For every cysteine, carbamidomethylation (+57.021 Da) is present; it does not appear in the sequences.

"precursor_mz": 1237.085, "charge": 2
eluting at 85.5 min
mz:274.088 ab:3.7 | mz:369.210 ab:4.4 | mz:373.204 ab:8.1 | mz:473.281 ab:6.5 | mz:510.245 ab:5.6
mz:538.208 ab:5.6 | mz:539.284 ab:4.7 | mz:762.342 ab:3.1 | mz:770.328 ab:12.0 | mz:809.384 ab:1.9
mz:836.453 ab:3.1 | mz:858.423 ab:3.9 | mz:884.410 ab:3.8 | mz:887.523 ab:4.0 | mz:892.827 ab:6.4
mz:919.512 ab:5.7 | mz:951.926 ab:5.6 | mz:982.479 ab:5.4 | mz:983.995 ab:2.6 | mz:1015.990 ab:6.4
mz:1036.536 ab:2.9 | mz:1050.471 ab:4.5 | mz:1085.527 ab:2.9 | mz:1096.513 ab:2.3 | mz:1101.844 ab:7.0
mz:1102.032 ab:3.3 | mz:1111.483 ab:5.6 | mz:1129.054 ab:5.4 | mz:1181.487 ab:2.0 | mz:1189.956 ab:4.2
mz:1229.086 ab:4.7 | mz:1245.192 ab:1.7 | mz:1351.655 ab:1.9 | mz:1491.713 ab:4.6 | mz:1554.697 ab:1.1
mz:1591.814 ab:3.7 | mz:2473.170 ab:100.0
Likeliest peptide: TDLNPDNLVGGDDLDPNFVLSSR
Estimated probability: 0.60
Alternative assignments: something else (0.40)
Neutral mass: 2472.155 Da
Peaks accounted for:
mz:274.088 ab:3.7 <none> | mz:369.210 ab:4.4 <none> | mz:373.204 ab:8.1 <none> | mz:473.281 ab:6.5 <none> | mz:510.245 ab:5.6 <none>
mz:538.208 ab:5.6 <none> | mz:539.284 ab:4.7 <none> | mz:762.342 ab:3.1 <none> | mz:770.328 ab:12.0 <b7> | mz:809.384 ab:1.9 <none>
mz:836.453 ab:3.1 <none> | mz:858.423 ab:3.9 <none> | mz:884.410 ab:3.8 <none> | mz:887.523 ab:4.0 <none> | mz:892.827 ab:6.4 <none>
mz:919.512 ab:5.7 <y8> | mz:951.926 ab:5.6 <none> | mz:982.479 ab:5.4 <b9> | mz:983.995 ab:2.6 <none> | mz:1015.990 ab:6.4 <none>
mz:1036.536 ab:2.9 <none> | mz:1050.471 ab:4.5 <none> | mz:1085.527 ab:2.9 <none> | mz:1096.513 ab:2.3 <b11> | mz:1101.844 ab:7.0 <none>
mz:1102.032 ab:3.3 <none> | mz:1111.483 ab:5.6 <none> | mz:1129.054 ab:5.4 <y21++> | mz:1181.487 ab:2.0 <none> | mz:1189.956 ab:4.2 <none>
mz:1229.086 ab:4.7 <none> | mz:1245.192 ab:1.7 <none> | mz:1351.655 ab:1.9 <none> | mz:1491.713 ab:4.6 <y14> | mz:1554.697 ab:1.1 <b15>
mz:1591.814 ab:3.7 <none> | mz:2473.170 ab:100.0 <parent>

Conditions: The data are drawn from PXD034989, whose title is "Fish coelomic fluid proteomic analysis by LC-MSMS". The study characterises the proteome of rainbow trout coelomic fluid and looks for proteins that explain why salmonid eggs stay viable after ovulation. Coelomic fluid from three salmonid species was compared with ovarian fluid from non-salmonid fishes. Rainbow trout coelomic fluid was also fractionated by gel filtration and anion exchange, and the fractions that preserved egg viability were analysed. Cleavage enzyme: trypsin. Data were collected on timsTOF Pro.